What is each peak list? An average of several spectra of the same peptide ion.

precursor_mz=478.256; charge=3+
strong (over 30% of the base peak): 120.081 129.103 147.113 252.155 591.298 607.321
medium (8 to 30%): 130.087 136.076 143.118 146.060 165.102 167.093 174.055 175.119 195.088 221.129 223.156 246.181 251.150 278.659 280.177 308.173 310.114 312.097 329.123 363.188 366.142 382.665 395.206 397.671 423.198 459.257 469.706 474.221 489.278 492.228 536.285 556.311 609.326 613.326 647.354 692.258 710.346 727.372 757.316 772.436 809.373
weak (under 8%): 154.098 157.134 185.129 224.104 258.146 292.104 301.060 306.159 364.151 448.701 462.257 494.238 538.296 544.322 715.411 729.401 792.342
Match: HGDILAVNGPPGTGK
How sure: firm
PTMs: none
Molecular formula: C62H101N19O20
Calculated monoisotopic mass: 1431.7470 Da
Explained intensity: 33%
Order taken from the database: H1-G2, P11-G14
Interpreted peaks: y(1) (147.113); y(5) (459.257); y(6) (556.311); y(6) 2+ (278.659); y(7) (613.326); y(8) (727.372); b(2) (195.088); b(3) (310.114); b(4) (423.198); b(5) (536.285); b(6) (607.321); y(1)-H2O (129.103); y(1)-NH3 (130.087); y(5)-H2O 2+ (221.129); y(6)-H2O (538.296); y(8)-NH3 (710.346); b(3)-H2O (292.104); a(2) (167.093); a(4) (395.206)

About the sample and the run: The sample was obtained from Escherichia coli. Peptide fragmentation: HCD.